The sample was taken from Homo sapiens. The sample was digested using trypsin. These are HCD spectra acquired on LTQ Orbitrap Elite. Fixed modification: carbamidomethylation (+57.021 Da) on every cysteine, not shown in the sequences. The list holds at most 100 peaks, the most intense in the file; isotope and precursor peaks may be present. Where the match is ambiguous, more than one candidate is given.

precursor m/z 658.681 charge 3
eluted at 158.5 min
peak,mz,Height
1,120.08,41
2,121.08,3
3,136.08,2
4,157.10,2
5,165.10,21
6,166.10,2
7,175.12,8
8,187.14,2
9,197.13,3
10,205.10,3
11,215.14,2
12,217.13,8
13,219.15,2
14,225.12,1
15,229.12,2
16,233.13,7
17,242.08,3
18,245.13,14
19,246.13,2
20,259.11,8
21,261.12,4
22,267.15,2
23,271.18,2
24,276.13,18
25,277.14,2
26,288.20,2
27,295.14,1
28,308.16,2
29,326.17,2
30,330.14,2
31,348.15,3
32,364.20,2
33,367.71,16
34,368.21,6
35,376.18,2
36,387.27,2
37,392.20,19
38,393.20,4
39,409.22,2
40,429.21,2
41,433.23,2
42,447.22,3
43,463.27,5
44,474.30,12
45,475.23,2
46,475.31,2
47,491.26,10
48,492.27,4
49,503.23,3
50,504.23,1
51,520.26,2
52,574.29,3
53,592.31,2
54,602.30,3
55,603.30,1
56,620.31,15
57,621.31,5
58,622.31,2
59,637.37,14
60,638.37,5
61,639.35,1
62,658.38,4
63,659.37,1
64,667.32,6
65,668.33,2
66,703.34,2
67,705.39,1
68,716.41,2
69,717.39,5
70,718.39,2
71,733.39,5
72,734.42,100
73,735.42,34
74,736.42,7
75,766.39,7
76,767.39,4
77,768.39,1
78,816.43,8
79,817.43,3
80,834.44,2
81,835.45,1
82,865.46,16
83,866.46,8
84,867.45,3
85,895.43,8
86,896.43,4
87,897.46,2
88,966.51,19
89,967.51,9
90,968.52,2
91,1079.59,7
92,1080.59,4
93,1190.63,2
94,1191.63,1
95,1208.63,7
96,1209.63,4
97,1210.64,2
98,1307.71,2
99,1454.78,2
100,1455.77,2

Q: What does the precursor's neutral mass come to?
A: Multiplying (m/z − 1.00728) by 3 gives a neutral mass of 1973.021 Da.

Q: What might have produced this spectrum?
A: FQPFFVELTMPYSVIR
How sure: 0.99

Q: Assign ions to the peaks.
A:
120.08	imm(F)
121.08	imm(F)+i
136.08	imm(Y)
175.12	y(1)
187.14	internal LT-CO
197.13	internal LT-H2O
215.14	internal LT
217.13	internal PF-CO
229.12	internal VE
233.13	internal PY-CO
245.13	internal PF
246.13	internal PF+i
259.11	b(2)-NH3
261.12	internal PY
267.15	internal FF-CO
271.18	y(2)-NH3
276.13	b(2)
277.14	b(2)+i
288.20	y(2)
295.14	internal FF
367.71	y(6)^2
368.21	y(6)^2+i
376.18	internal FVE
387.27	y(3)
392.20	internal PFF
393.20	internal PFF+i
433.23	y(7)^2
447.22	internal PYSV
474.30	y(4)
475.31	y(4)+i
491.26	internal PFFV
492.27	internal PFFV+i
503.23	b(4)-NH3
504.23	b(4)-NH3+i
520.26	b(4)
620.31	internal PFFVE
621.31	internal PFFVE+i
622.31	internal PFFVE+2i
637.37	y(5)
638.37	y(5)+i
667.32	b(5)
668.33	b(5)+i
716.41	y(6)-H2O
717.39	y(6)-NH3
718.39	y(6)-NH3+i
733.39	internal PFFVEL
734.42	y(6)
735.42	y(6)+i
736.42	y(6)+2i
766.39	b(6)
767.39	b(6)+i
865.46	y(7)
866.46	y(7)+i
895.43	b(7)
896.43	b(7)+i
966.51	y(8)
967.51	y(8)+i
968.52	y(8)+2i
1079.59	y(9)
1080.59	y(9)+i
1190.63	y(10)-H2O
1191.63	y(10)-H2O+i
1208.63	y(10)
1209.63	y(10)+i
1210.64	y(10)+2i
1307.71	y(11)
1454.78	y(12)

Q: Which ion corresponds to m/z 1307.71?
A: The peak at m/z 1307.71 comes from y(11), that is, the last 11 residues (VELTMPYSVIR), charge 1+.